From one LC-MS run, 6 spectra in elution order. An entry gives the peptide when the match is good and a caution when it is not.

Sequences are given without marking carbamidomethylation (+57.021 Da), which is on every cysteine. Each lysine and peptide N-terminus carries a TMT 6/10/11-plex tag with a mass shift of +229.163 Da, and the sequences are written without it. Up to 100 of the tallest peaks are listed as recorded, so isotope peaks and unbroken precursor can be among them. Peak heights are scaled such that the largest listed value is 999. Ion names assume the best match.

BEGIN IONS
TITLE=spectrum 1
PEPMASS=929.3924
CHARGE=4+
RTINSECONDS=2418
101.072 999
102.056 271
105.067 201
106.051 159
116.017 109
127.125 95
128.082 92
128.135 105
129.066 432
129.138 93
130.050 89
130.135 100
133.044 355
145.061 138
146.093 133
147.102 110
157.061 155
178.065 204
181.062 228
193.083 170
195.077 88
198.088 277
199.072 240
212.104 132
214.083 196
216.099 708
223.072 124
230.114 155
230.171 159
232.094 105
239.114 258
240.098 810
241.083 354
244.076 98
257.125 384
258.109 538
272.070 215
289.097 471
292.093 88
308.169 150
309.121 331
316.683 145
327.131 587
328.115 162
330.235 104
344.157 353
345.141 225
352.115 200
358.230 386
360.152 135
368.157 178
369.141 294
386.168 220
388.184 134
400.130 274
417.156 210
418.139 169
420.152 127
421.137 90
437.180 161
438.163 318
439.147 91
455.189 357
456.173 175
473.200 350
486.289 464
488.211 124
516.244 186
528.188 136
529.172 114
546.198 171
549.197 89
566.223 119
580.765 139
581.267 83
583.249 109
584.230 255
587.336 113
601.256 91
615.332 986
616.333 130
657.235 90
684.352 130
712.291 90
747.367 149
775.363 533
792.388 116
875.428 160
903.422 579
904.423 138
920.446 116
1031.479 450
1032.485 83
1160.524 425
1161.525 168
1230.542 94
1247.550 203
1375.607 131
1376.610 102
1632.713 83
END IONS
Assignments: y(1) (106.051); y(2) (193.083); b(1) (358.230); b(2) (486.289); b(3) (615.332); b(4) (775.363); b(5) (903.422); b(6) (1031.479); b(7) (1160.524); b(8) (1247.550); b(9) (1375.607); b(11) (1632.713); y(3)-H2O (232.094); y(4)-H2O (360.152); y(5)-H2O (488.211); a(1) (330.235); a(3) (587.336); a(4) (747.367); a(5) (875.428); int. QES-H2O (327.131); int. SQQ (344.157); int. QES (345.141); int. QQE-H2O (368.157); int. QQE (386.168); int. QEC-H2O (400.130); int. CQQ (417.156); int. QEC (418.139); int. QQES (473.200); int. QECQ (546.198); imm(Q) (101.072); imm(E) (102.056); imm(C(cam)) (133.044); tag ion (230.171); reporter ion (127.125); reporter ion (128.135); reporter ion (129.138); reporter ion (130.135); b(3) iso1 (616.333); b(5) iso1 (904.423); b(6) iso1 (1032.485); b(7) iso1 (1161.525); b(9) iso1 (1376.610)
Leading candidate: QQECQQESQQECQQESQQESQQESQQGSS (high, 90%)
Molecular formula: C138[13C]4H225N46[15N]O66S2; Protein match: Protein S100-A16 (S100a16, Q9D708); Organism: Mus musculus

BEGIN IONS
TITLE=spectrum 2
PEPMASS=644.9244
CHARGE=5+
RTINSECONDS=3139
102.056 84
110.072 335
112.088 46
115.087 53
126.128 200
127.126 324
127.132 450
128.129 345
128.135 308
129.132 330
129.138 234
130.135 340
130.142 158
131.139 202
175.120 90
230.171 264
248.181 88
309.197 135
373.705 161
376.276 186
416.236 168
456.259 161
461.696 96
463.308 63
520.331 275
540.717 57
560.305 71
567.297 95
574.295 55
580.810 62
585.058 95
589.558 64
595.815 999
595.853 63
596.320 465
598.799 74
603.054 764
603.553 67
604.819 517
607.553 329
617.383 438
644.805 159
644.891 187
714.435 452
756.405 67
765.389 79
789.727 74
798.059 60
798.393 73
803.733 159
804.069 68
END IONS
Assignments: y(1) (376.276); y(2) (463.308); y(3) (520.331); y(4) (617.383); y(4)²⁺ (309.197); y(5) (714.435); b(2) (416.236); b(5)²⁺ (373.705); b(8)²⁺ (560.305); b(18)³⁺ (798.059); int. RGLE (456.259); imm(E) (102.056); imm(H) (110.072); imm(R-NH3) (112.088); tag ion (230.171); reporter ion (126.128); reporter ion (127.126); reporter ion (127.132); reporter ion (128.129); reporter ion (128.135); reporter ion (129.132); reporter ion (129.138); reporter ion (130.135); reporter ion (130.142); reporter ion (131.139); b(18)³⁺ iso1 (798.393)
Leading candidate: ADSSRPYLHRQS(ph)NDRGLEDPPGSK (moderate, 70%) / ADSS(ph)RPYLHRQSNDRGLEDPPGSK (very low, 5%) / ADS(ph)SRPYLHRQSNDRGLEDPPGSK (very low, 5%) / ADSSRPY(ph)LHRQSNDRGLEDPPGSK (very low, 5%)
The fragments leave the site open.
Protein match: Hamartin (Tsc1, Q9EP53); Organism: Mus musculus

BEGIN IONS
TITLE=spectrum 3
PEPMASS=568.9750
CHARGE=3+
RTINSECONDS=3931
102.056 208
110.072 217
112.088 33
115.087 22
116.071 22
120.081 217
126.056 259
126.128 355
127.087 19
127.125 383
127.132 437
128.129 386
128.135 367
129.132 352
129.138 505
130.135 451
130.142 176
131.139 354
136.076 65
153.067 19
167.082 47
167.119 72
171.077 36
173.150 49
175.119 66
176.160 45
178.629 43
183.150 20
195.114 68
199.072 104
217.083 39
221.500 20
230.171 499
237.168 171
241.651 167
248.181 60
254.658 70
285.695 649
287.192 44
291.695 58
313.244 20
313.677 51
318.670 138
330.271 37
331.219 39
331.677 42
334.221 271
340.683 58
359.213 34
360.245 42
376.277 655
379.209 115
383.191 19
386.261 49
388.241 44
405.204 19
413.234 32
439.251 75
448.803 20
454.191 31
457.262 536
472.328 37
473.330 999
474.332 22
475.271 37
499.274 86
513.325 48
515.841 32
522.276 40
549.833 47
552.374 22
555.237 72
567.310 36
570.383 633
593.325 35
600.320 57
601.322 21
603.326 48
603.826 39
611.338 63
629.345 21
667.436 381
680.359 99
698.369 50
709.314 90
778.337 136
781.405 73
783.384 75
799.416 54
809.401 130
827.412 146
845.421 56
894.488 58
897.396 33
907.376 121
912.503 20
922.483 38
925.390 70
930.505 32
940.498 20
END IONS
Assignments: y(1) (376.277); y(2) (473.330); y(2)²⁺ (237.168); y(3)²⁺ (285.695); y(4) (667.436); y(4)²⁺ (334.221); b(1) (287.192); b(2) (388.241); b(3) (555.237); b(5) (709.314); b(7) (925.390); y(3)-H2O (552.374); b(3)-H3PO4 (457.262); b(5)-H3PO4 (611.338); b(6)-H3PO4 (698.369); b(6)-H2O (778.337); b(7)-H3PO4 (827.412); b(7)-H2O (907.376); b(8)-H3PO4 (940.498); a(2) (360.245); a(7) (897.396); int. PP-CO (167.119); int. PP (195.114); int. SE-H2O (199.072); int. SE (217.083); imm(E) (102.056); tag ion (230.171); reporter ion (126.128); reporter ion (127.125); reporter ion (127.132); reporter ion (128.129); reporter ion (128.135); reporter ion (129.132); reporter ion (129.138); reporter ion (130.135); reporter ion (130.142); reporter ion (131.139); y(2) iso1 (474.332)
Leading candidate: GTS(ph)PGSELPPPK (very high, 98%)
Molecular formula: C67[13C]8H124N15[15N]2O25P; Protein match: Protein PRRC2A (Prrc2a, Q7TSC1); Organism: Mus musculus

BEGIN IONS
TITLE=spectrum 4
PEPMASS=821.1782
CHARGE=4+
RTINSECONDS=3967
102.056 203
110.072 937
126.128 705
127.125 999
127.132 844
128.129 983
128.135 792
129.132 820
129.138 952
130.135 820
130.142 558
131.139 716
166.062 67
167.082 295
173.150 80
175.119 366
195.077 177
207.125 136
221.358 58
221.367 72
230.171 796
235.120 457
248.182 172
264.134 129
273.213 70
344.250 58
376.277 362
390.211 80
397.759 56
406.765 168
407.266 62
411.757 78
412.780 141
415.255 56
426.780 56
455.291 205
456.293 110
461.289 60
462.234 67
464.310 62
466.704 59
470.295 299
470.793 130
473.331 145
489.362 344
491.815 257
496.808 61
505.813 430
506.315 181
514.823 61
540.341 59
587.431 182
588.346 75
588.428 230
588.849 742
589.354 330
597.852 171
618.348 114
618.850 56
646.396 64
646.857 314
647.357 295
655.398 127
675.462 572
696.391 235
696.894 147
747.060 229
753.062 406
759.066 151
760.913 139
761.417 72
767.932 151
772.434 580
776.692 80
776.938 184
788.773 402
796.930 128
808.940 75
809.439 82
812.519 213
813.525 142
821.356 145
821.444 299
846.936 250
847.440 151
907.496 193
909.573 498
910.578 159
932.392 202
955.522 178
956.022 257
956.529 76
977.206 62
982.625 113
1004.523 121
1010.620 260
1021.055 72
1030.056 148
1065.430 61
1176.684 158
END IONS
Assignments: y(1) (376.277); y(2) (489.362); y(3) (588.428); y(4) (675.462); y(5) (812.519); y(5)²⁺ (406.765); y(6) (909.573); y(6)²⁺ (455.291); y(8)²⁺ (588.346); y(10)²⁺ (696.391); y(16)²⁺ (1004.523); b(3)²⁺ (426.780); b(4)²⁺ (470.295); b(5) (1010.620); b(5)²⁺ (505.813); y(5)-H2O²⁺ (397.759); y(7)-H2O²⁺ (514.823); y(13)-H3PO4²⁺ (808.940); y(16)-H3PO4²⁺ (955.522); b(4)-H2O²⁺ (461.289); b(5)-H2O²⁺ (496.808); b(7)-H3PO4 (1176.684); b(7)-H3PO4²⁺ (588.849); a(5) (982.625); imm(E) (102.056); imm(H) (110.072); tag ion (230.171); reporter ion (126.128); reporter ion (127.125); reporter ion (127.132); reporter ion (128.129); reporter ion (128.135); reporter ion (129.132); reporter ion (129.138); reporter ion (130.135); reporter ion (130.142); reporter ion (131.139); y(5)²⁺ iso1 (407.266); b(4)²⁺ iso1 (470.793); b(5)²⁺ iso1 (506.315); b(7)-H3PO4²⁺ iso1 (589.354); y(10)²⁺ iso1 (696.894); y(13)-H3PO4²⁺ iso1 (809.439); y(5) iso1 (813.525); y(6) iso1 (910.578); y(16)-H3PO4²⁺ iso1 (956.022); y(16)-H3PO4²⁺ iso2 (956.529)
Leading candidate: QKHSAPS(ph)PPVS(ph)VGSEEHPHSVLK (low, 60%) / QKHSAPS(ph)PPVSVGS(ph)EEHPHSVLK (very low, 35%)
The fragments leave the site open.
Protein match: Purine-rich element-binding protein gamma (Purg, Q8R4E6); Organism: Mus musculus

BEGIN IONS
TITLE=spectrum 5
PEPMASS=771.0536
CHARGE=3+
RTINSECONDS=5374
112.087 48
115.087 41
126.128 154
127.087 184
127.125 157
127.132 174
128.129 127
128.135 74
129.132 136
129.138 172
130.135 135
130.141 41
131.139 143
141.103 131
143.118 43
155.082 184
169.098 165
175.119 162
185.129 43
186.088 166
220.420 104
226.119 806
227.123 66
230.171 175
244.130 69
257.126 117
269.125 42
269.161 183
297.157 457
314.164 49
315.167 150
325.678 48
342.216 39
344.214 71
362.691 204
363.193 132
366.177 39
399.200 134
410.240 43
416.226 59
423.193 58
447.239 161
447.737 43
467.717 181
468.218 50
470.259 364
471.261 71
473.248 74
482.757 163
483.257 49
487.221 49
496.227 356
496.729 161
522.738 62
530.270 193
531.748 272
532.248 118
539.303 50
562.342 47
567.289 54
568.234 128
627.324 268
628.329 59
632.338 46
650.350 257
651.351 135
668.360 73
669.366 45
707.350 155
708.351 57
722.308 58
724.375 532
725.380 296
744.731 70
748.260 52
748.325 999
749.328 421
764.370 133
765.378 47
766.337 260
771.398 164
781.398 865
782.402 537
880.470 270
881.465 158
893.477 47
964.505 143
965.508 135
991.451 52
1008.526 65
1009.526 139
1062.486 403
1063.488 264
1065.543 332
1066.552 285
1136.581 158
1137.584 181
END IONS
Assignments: y(1) (175.119); y(4) (416.226); y(5) (473.248); y(6) (530.270); y(7) (627.324); y(7)²⁺ (314.164); y(8) (724.375); y(8)²⁺ (362.691); y(9) (781.398); y(10) (880.470); y(12) (1008.526); y(13) (1065.543); y(14) (1136.581); b(1) (344.214); b(3) (568.234); b(5) (766.337); b(8) (991.451); b(9) (1062.486); y(4)-NH3 (399.200); y(6)-NH3²⁺ (257.126); y(8)-NH3 (707.350); y(9)-NH3 (764.370); b(3)-H3PO4 (470.259); b(5)-H3PO4 (668.360); b(5)-H2O (748.325); b(8)-H3PO4 (893.477); b(9)-H3PO4 (964.505); int. GP-CO (127.087); int. PA-CO (141.103); int. GP (155.082); int. PA (169.098); int. AL (185.129); int. AGG (186.088); int. PAG (226.119); int. GGPG (269.125); int. PAGA (297.157); int. PGGPG (366.177); int. PAGAL (410.240); imm(R-NH3) (112.087); tag ion (230.171); reporter ion (126.128); reporter ion (127.125); reporter ion (127.132); reporter ion (128.129); reporter ion (128.135); reporter ion (129.132); reporter ion (129.138); reporter ion (130.135); reporter ion (130.141); reporter ion (131.139); int. PAG iso1 (227.123); y(8)²⁺ iso1 (363.193); b(3)-H3PO4 iso1 (471.261); y(7) iso1 (628.329); b(5)-H3PO4 iso1 (669.366); y(8)-NH3 iso1 (708.351); y(8) iso1 (725.380); b(5)-H2O iso1 (749.328); y(9)-NH3 iso1 (765.378); y(9) iso1 (782.402); b(9)-H3PO4 iso1 (965.508); b(9) iso1 (1063.488); y(13) iso1 (1066.552); y(14) iso1 (1137.584)
Leading candidate: NGS(ph)PTPAGALAGGAVGPPGGPGSR (very high, 99%)
Molecular formula: C92[13C]4H157N29[15N]O34P; Protein match: Protein FAM117B (Fam117b, Q3U3E2); Organism: Mus musculus

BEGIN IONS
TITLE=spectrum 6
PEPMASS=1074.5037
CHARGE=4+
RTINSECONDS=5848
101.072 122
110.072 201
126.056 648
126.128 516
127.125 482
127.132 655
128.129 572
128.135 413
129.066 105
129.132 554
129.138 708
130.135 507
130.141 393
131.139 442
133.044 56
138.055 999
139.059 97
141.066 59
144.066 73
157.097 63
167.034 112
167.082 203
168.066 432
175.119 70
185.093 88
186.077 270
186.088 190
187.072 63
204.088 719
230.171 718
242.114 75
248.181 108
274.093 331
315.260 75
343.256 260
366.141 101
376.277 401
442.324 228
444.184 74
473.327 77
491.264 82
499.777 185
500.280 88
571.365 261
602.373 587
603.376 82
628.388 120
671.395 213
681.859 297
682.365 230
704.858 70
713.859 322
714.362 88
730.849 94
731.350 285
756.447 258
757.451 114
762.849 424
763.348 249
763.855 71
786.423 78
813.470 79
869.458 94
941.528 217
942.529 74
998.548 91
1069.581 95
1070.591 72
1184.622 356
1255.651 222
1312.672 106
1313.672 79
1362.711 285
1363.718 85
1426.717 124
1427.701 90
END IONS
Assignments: y(1) (376.277); y(3) (602.373); y(11)²⁺ (762.849); b(1) (343.256); b(2) (442.324); b(3) (571.365); b(4) (628.388); b(5) (756.447); b(6) (813.470); b(7) (941.528); b(8) (998.548); b(9) (1069.581); b(10) (1184.622); b(11) (1255.651); b(12) (1312.672); y(4)-H3PO4 (671.395); y(5)-H3PO4 (786.423); y(11)-H3PO4 (1426.717); y(11)-H3PO4²⁺ (713.859); y(11)-CH4SO²⁺ (730.849); a(1) (315.260); int. GA (129.066); int. PS-CO (157.097); int. PS-H2O (167.082); int. PS (185.093); int. GQ (186.088); int. EG (187.072); int. GPS (242.114); int. NNNT (444.184); imm(Q) (101.072); imm(C(cam)) (133.044); tag ion (230.171); reporter ion (126.128); reporter ion (127.125); reporter ion (127.132); reporter ion (128.129); reporter ion (128.135); reporter ion (129.132); reporter ion (129.138); reporter ion (130.135); reporter ion (130.141); reporter ion (131.139); y(3) iso1 (603.376); y(11)-H3PO4²⁺ iso1 (714.362); b(5) iso1 (757.451); y(11)²⁺ iso1 (763.348); y(11)²⁺ iso2 (763.855); b(7) iso1 (942.529); b(9) iso1 (1070.591); b(12) iso1 (1313.672)
Leading candidate: IVEGQGQGADAGPSADEVNNNTCSAVPPEGLM(ox)DS(ph)PEK (high, 90%)
Molecular formula: C168[13C]8H283N46[15N]2O70PS2; Protein match: Kinesin-like protein KIF1A (Kif1a, P33173); Organism: Mus musculus

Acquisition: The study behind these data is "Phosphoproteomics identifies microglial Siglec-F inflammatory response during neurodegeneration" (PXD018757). The biological material was derived from Mus musculus. Sample details: method: TMT labelled, phosphopeptide enrichment, LC-MS/MS. Peptides were produced with trypsin as the protease. The technique used to fragment the peptides was HCD.